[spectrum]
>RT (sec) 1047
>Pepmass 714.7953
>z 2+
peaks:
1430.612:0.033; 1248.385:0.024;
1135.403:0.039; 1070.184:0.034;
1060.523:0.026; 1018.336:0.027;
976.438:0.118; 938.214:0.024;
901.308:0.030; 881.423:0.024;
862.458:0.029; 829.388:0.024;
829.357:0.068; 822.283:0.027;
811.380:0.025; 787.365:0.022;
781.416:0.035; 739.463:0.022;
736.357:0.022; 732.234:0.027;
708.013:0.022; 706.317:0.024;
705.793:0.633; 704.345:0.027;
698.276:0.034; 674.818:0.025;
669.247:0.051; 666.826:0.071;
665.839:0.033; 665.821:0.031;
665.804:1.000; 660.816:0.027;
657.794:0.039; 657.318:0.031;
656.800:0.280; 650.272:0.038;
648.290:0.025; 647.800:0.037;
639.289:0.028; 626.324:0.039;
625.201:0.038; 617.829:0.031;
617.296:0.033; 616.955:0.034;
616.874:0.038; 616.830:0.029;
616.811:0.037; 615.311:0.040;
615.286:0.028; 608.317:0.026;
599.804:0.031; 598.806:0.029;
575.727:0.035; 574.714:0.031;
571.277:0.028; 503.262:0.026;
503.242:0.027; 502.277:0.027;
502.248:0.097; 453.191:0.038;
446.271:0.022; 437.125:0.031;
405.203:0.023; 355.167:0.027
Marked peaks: 405.203 = y3+ +EEK | 502.248 = y4+ +P | 669.247 = y5+ +S(ph) | 976.438 = y8+ +PPL | 650.272 = y10++ +RS(ph) | 571.277 = y5-H3PO4+ | 781.416 = y7-H3PO4+ | 355.167 = b3-H3PO4+ | 829.357 = b7-H3PO4+ | 1135.403 = b9-H2O+ | 665.804 = parent-H3PO4++ | 705.793 = parent-H2O++
Peptide: ERS(ph)PPLS(ph)PEEK
Confidence in the match: firm
Close rivals: none in contention
Chemical formula: C54H91N15O26P2 | Theoretical neutral mass: 1427.5735 Da | Mass error: +1.8 ppm | Bond coverage: 5 of 10 | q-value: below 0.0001 | Protein's organism: Homo sapiens | Order not shown by the fragments: R2-S3, P4-L6, E9-K11

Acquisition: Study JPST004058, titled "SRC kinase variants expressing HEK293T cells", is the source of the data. The material is from Homo sapiens. The sample: strain: HEK293T; material: cell lysate; extract: TiO2 phosphopeptide enrichment. Cleaved with trypsin.